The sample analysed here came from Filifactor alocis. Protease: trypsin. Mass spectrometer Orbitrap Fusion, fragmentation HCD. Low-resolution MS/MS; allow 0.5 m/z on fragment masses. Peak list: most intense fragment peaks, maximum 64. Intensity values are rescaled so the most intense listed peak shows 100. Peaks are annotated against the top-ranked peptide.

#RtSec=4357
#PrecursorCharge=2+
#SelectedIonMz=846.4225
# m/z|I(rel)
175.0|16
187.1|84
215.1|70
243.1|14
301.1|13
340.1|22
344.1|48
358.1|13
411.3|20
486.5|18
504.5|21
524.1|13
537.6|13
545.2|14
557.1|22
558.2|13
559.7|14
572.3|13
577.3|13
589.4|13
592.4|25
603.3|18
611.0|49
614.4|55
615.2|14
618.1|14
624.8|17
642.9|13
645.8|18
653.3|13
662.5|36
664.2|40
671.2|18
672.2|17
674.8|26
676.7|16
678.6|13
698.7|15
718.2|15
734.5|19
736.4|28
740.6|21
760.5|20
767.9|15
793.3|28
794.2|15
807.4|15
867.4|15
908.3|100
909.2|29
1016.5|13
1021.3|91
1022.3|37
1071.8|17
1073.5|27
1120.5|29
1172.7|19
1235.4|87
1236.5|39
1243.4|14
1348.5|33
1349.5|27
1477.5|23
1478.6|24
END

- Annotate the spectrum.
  {"175.0": "y1", "577.3": "y5", "664.2": "y6", "793.3": "y7", "908.3": "y8", "1021.3": "y9", "1120.5": "y10", "1235.4": "y11", "1348.5": "y12", "674.8": "y12(2+)", "1477.5": "y13", "215.1": "b2", "344.1": "b3", "572.3": "b5", "671.2": "b6", "358.1": "y3-NH3", "653.3": "b6-H2O", "187.1": "a2", "794.2": "y7 isotope", "909.2": "y8 isotope", "1022.3": "y9 isotope", "1236.5": "y11 isotope", "1349.5": "y12 isotope", "1478.6": "y13 isotope"}

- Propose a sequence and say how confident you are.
  TIEIDVIDESTTAER (prob. 99%)